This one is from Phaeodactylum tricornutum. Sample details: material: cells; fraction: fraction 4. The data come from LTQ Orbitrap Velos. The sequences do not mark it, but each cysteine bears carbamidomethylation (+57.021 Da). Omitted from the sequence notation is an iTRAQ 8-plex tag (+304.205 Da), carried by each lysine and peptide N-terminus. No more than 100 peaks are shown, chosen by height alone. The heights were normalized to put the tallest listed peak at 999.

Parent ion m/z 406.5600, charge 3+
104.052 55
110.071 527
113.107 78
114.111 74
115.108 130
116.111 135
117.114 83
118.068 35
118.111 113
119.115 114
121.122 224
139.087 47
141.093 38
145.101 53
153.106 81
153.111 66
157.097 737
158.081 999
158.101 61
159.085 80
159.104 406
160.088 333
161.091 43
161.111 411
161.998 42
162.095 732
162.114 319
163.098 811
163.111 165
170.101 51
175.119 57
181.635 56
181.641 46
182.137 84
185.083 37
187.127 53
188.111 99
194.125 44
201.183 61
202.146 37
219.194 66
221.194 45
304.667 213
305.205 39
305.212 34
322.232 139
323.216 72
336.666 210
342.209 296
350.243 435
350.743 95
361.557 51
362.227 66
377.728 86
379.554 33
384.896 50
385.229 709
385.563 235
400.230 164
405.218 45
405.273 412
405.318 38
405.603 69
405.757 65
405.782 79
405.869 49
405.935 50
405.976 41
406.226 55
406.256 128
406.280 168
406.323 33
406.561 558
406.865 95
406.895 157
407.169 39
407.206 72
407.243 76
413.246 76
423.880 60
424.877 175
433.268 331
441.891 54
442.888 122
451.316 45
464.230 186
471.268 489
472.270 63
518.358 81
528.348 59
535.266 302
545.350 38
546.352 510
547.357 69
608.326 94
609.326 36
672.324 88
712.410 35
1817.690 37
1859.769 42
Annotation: Imm-M (104.052) | Imm-H (110.071) | tag reporter (113.107) | tag reporter (114.111) | tag reporter (115.108) | tag reporter (116.111) | tag reporter (117.114) | tag reporter (118.111) | tag reporter (119.115) | tag reporter (121.122) | y1 (175.119) | y6-CH4SO^2 (304.667) | intact tag (305.212) | y6^2 (336.666) | b4^2 (342.209) | b1 (362.227) | b5^2 (377.728) | prec-CH4SO^3 (385.229) | prec-CH4SO^3 isotope (385.563) | y4-CH4SO (400.230) | prec^3 (406.561) | prec^3 isotope (406.895) | b6^2 (413.246) | b2 (433.268) | y4 (464.230) | y5-CH4SO (471.268) | y5-CH4SO isotope (472.270) | a3 (518.358) | b3-H2O (528.348) | y5 (535.266) | b3 (546.352) | b3 isotope (547.357) | y6-CH4SO (608.326) | y6-CH4SO isotope (609.326) | y6 (672.324)
ID: GAIHAAAM[Oxidation]R
How sure: secure, 99%
Alternative assignments: none close
Elemental formula: C44[13C]7H88N17[15N]O14S
Cleavages seen: 7 of 8